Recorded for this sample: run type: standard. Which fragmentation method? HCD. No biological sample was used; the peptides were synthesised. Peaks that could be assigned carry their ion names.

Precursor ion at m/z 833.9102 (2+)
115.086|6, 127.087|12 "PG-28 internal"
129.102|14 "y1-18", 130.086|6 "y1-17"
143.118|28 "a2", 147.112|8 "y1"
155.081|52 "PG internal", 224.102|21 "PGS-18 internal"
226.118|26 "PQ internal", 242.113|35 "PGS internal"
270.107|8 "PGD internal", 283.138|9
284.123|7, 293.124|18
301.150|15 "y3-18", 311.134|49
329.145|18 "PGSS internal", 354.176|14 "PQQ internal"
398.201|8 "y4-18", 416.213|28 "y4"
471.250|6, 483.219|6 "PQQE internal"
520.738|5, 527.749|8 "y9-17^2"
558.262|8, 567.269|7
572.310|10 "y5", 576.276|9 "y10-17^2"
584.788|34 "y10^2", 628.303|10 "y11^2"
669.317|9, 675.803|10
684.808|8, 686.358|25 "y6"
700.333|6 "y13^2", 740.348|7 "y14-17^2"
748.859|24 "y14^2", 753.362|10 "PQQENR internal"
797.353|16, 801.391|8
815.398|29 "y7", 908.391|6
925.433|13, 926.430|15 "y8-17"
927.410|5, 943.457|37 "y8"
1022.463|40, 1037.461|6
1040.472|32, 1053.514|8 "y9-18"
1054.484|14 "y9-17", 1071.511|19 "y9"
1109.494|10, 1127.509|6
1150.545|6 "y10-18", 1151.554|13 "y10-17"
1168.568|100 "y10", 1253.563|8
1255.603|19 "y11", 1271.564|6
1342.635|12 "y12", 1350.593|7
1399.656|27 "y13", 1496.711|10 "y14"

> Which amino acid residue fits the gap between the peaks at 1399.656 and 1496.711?
The gap amounts to 97.055; the matching residue is proline (P) at residue mass 97.053.

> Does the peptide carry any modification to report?
No reportable modification.

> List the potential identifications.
{"GLPGSSPQQENRPGDK": 0.99}

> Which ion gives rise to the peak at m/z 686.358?
Ion y6 is the peak at m/z 686.358: the last 6 residues (NRPGDK), charge 1+.

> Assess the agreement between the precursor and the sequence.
-0.7 ppm, based on a calculated m/z of 833.9108.

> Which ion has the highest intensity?
The ion at m/z 1168.568 is y10, corresponding to the last 10 residues (PQQENRPGDK), charge 1+.